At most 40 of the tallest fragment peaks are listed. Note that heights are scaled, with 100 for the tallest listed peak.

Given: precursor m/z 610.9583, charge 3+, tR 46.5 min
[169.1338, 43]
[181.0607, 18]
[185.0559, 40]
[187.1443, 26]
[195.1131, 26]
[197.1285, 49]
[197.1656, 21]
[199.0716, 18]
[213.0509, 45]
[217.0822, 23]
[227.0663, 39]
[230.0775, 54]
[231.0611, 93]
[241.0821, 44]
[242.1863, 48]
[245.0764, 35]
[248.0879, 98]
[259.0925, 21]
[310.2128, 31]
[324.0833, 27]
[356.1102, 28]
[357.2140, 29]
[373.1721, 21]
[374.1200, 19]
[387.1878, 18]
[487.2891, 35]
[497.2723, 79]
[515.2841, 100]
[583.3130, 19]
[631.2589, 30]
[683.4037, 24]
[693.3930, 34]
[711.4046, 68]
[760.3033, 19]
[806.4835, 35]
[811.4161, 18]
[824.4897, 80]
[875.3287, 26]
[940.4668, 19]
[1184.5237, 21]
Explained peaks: b5 at 515.2841, y2 at 248.0879, y2-17 at 231.0611, b8 at 824.4897, b5-18 at 497.2723, b7 at 711.4046, y2-18 at 230.0775, PV internal at 197.1285, b2 at 242.1863, EE-18 internal at 241.0821, PV-28 internal at 169.1338, ED-18 internal at 227.0663, ED internal at 245.0764, b8-18 at 806.4835, a5 at 487.2891, b7-18 at 693.3930, PVI internal at 310.2128, b3 at 357.2140, EDE-18 internal at 356.1102, ED-28 internal at 217.0822, EE internal at 259.0925, KED internal at 373.1721, EDE internal at 374.1200, LDGT internal at 387.1878
Sequence: KLDGTPVIKEDEEEDN
Est. probability: 0.90
Elemental formula: C76H123N19O33
Calculated monoisotopic mass: 1829.8531 Da
Precursor error: +0.0 ppm
Bonds covered: 6 of 15
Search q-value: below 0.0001
From protein: Dynein axonemal light chain 1 (DNAL1, F7CCA7)
Location: 175-190
Observed mass: 1829.853 Da

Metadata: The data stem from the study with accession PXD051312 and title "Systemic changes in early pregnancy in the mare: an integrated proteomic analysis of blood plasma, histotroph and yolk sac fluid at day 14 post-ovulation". Origin (species): Equus caballus. Digestion enzyme: trypsin. Fragmentation was done with HCD.